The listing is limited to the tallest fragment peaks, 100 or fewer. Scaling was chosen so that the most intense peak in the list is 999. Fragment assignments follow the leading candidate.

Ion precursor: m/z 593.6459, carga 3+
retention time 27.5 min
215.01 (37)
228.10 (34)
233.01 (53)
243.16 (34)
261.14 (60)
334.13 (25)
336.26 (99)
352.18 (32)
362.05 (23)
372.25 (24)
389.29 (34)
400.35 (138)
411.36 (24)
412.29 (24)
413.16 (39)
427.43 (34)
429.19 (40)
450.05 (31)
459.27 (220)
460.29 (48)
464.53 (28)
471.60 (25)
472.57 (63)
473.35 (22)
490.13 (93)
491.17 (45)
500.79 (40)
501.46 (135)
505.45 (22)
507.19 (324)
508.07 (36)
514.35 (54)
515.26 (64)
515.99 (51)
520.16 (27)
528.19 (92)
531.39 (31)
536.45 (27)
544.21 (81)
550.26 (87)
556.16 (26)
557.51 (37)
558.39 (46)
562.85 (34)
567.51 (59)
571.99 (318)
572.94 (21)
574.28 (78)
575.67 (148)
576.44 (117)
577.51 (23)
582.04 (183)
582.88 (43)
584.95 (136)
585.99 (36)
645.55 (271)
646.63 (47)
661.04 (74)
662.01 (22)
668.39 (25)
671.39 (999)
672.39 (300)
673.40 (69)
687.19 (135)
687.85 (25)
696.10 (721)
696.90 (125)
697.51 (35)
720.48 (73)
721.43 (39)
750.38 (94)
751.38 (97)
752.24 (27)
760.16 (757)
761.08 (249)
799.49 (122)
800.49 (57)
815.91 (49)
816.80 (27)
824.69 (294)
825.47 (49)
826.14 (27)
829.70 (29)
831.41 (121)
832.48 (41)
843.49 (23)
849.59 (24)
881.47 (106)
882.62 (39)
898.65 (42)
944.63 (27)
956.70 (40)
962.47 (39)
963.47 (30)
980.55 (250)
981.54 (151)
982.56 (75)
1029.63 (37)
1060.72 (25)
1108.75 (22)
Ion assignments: b2-H2O 243.16; b2 261.14; y6++ 336.26; b3 389.29; y7++ 400.35; y4 459.27; y4 isotope 460.29; b4 490.13; y13+++ 507.19; y14+++ 550.26; y10++ 571.99; y5 574.28; y11++ 645.55; y6 671.39; y6 isotope 672.39; y12++ 696.10; b6 750.38; y13++ 760.16; y7 799.49; y7 isotope 800.49; y14++ 824.69; b7 881.47; b7 isotope 882.62; b8 980.55; b8 isotope 981.54; y9 1029.63
Call: MEKTFIMVKPDGVQR, probability 99%
Modified residues: none | Formula: C78H131N21O22S2 | Calculated mass: 1777.9219 Da | Error: -3.4 ppm | Share of listed intensity explained: 59% | Cleavages seen: 11 of 14 | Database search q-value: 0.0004 | Source protein: Nucleoside diphosphate kinase (ndk, P31103) | Position in protein: 2-16 | Taxon: Bacillus subtilis | Order not shown by the fragments: G12-R15

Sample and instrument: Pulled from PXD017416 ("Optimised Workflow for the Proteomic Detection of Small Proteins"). Organism(s): Bacillus subtilis subsp. subtilis str. 168. Cleaved with trypsin. For these spectra the fragmentation method was CID. Fragment m/z values are accurate only to about 0.5.